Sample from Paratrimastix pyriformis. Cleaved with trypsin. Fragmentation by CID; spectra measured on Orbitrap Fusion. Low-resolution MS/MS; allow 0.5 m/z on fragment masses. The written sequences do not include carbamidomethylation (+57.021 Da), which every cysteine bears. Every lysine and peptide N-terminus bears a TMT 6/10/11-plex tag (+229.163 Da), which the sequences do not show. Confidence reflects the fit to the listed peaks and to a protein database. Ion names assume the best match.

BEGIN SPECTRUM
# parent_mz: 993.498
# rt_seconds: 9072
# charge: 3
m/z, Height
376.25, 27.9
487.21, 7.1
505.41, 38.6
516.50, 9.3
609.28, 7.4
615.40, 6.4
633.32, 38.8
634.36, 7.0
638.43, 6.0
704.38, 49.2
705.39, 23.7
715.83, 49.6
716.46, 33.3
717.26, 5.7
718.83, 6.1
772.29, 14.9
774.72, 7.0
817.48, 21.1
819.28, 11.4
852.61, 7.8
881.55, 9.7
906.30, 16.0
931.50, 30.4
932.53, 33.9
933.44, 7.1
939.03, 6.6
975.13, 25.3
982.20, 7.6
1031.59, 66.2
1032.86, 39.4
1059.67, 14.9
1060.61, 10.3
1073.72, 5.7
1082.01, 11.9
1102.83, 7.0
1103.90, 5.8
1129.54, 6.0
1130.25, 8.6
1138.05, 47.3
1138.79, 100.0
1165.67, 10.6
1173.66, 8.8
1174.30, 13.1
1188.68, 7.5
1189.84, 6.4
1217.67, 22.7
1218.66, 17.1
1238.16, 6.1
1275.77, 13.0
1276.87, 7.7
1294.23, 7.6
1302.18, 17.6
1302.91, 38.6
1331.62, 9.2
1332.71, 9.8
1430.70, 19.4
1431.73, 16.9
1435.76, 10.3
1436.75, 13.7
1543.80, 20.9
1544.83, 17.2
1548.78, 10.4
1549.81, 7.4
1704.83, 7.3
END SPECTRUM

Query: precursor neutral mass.
By the relation M = (m/z − 1.00728) × 3, M is 2977.472 Da.

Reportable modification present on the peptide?
Modifications to report: none.

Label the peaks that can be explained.
376.25 -> y1; 505.41 -> y2; 817.48 -> y5; 931.50 -> y6; 1059.67 -> y7; 1188.68 -> y8; 1275.77 -> y9; 638.43 -> y9^2+; 1435.76 -> y10; 718.83 -> y10^2+; 1548.78 -> y11; 881.55 -> y13^2+; 819.28 -> b5; 932.53 -> b6; 1031.59 -> b7; 516.50 -> b7^2+; 1217.67 -> b8; 609.28 -> b8^2+; 1331.62 -> b9; 1430.70 -> b10; 715.83 -> b10^2+; 1543.80 -> b11; 772.29 -> b11^2+; 852.61 -> b12^2+; 1302.18 -> b20^2+; 633.32 -> y3 or b3; 704.38 -> y4 or b4; 1138.05 -> b17^2+ or y17^2+; 1173.66 -> y18^2+ or b18^2+; 933.44 -> b6 13C; 1060.61 -> y7 13C; 1189.84 -> y8 13C; 1218.66 -> b8 13C; 1276.87 -> y9 13C; 1431.73 -> b10 13C; 1544.83 -> b11 13C; 1549.81 -> y11 13C

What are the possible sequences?
1) CDQADLVWNVICSEQNLAQEK	99%

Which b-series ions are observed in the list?
b5, b6, b7, b8, b9, b10, b11, b12 and b20.

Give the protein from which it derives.
arginine--tRNA ligase (PAPYR_3916, A0ABQ8UKX4), residues 421 to 441.

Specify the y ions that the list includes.
y1, y2, y5, y6, y7, y8, y9, y10, y11 and y13.

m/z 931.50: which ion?
m/z 931.50 is identified as y6, representing the last 6 residues (NLAQEK), charge 1+.